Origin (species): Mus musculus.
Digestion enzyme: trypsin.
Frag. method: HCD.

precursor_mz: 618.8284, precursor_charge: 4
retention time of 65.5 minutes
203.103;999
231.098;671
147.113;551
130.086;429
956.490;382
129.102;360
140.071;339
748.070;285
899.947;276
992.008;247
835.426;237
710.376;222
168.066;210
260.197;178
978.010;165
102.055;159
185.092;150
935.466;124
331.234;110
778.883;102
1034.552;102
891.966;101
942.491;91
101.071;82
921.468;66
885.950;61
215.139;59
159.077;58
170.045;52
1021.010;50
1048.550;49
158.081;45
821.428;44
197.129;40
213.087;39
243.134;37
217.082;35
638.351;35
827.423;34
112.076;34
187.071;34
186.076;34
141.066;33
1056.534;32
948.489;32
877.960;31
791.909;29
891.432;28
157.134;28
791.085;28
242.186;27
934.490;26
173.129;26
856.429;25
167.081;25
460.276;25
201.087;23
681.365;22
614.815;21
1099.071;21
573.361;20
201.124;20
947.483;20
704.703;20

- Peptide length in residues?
  21 residues in total.

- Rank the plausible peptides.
  TEISEMNRNINRLQAEIEALK - high, 99%

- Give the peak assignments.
  101.071 = Imm-Q, 102.055 = Imm-E, 129.102 = y1-H2O, 130.086 = y1-NH3, 147.113 = y1, 173.129 = internal IS-CO, 201.087 = internal AE, 201.124 = internal IS, 203.103 = a2, 213.087 = b2-H2O, 215.139 = internal EI-CO, 217.082 = internal SE, 231.098 = b2, 242.186 = y2-H2O, 243.134 = internal EI, 260.197 = y2, 331.234 = y3, 460.276 = y4, 573.361 = y5, 638.351 = y16(3+), 681.365 = y17(3+), 710.376 = y18(3+), 748.070 = y19(3+), 791.085 = y20(3+), 885.950 = b15(2+)

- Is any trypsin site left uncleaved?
  2 missed: after R8 and R12.

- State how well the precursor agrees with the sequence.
  With a calculated m/z of 618.8273, the error comes to +1.7 ppm.